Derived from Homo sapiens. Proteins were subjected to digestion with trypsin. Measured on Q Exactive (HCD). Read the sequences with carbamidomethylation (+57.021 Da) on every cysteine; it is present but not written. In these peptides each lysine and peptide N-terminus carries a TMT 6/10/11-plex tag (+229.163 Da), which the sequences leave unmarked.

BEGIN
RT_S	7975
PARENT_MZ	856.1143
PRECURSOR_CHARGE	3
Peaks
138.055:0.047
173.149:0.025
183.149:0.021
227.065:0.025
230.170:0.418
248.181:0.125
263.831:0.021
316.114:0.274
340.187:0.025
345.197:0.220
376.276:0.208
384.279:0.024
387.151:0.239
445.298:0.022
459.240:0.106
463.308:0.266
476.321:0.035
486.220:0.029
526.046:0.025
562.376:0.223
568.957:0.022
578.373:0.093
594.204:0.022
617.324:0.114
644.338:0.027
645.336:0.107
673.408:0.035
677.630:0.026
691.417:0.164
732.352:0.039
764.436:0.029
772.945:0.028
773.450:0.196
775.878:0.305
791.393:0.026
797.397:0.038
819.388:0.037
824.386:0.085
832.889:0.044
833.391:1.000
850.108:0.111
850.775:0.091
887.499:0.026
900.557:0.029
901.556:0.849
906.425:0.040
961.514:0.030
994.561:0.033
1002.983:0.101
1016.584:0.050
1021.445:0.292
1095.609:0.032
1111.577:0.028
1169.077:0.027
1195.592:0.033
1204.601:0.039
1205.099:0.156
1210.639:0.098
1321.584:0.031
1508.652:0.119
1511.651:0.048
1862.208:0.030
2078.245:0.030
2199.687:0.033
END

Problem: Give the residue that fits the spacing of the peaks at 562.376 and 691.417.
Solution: Gap: 129.041 | Match: glutamate (E) | Residue mass: 129.043

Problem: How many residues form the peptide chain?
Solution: Residue count: 17.

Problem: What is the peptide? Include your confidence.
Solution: DNWSSSDGKDDPIEVSK
P(correct): 99%
Competing matches: none

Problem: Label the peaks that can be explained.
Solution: 376.276 -> y1, 463.308 -> y2, 562.376 -> y3, 691.417 -> y4, 901.556 -> y6, 1016.584 -> y7, 773.450 -> y10 2+, 961.514 -> y14 2+, 1111.577 -> y16 2+, 345.197 -> b1, 459.240 -> b2, 732.352 -> b4, 819.388 -> b5, 1021.445 -> b7, 775.878 -> b10 2+, 833.391 -> b11 2+, 1002.983 -> b14 2+, 445.298 -> y2-H2O, 673.408 -> y4-H2O, 764.436 -> y10-H2O 2+, 824.386 -> b11-H2O 2+, 617.324 -> a3, 791.393 -> a5, 850.108 -> precursor-H2O 3+, 340.187 -> PIE internal, 230.170 -> intact tag